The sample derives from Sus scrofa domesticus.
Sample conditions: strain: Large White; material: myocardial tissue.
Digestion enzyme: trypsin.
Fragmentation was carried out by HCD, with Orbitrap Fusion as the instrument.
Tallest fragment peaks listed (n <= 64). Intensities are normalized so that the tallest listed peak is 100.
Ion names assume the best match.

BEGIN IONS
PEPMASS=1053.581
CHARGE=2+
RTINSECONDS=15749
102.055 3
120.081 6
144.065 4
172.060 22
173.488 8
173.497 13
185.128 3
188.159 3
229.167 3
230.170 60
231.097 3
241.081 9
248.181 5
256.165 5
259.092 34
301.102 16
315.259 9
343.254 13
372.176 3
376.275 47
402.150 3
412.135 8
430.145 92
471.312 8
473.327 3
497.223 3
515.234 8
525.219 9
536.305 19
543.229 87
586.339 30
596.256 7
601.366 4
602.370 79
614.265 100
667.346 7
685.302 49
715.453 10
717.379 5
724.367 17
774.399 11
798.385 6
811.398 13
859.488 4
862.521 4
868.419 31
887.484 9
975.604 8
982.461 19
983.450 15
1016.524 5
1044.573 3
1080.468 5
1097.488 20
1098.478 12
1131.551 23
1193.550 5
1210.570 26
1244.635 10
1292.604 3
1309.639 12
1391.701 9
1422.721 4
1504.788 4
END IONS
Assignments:
m/z 376.28: y1+
m/z 602.37: y3+
m/z 715.45: y4+
m/z 862.52: y5+
m/z 975.60: y6+
m/z 343.25: b1+
m/z 471.31: b2+
m/z 586.34: b3+
m/z 717.38: b4+
m/z 774.40: b5+
m/z 887.48: b6+
m/z 1016.52: b7+
m/z 1131.55: b8+
m/z 1244.64: b9+
m/z 1391.70: b10+
m/z 1504.79: b11+
m/z 315.26: a1+
m/z 859.49: a6+
m/z 1044.57: prec-H2O++
m/z 102.06: imm. E
m/z 120.08: imm. F
m/z 230.17: whole tag
Assignment: [TMT6plex]-LQDMGLEDLFIPEK[TMT6plex]
How sure: secure, 99%
Molecular formula: C90[13C]8H158N18[15N]2O28S | Bonds covered: 12 of 13 | Protein: Antithrombin-III (Q7M364) | Position in protein: 336-349 | Species: Sus scrofa | Neutral mass: 2105.147 Da | Residues whose order the peaks leave open: P12-E13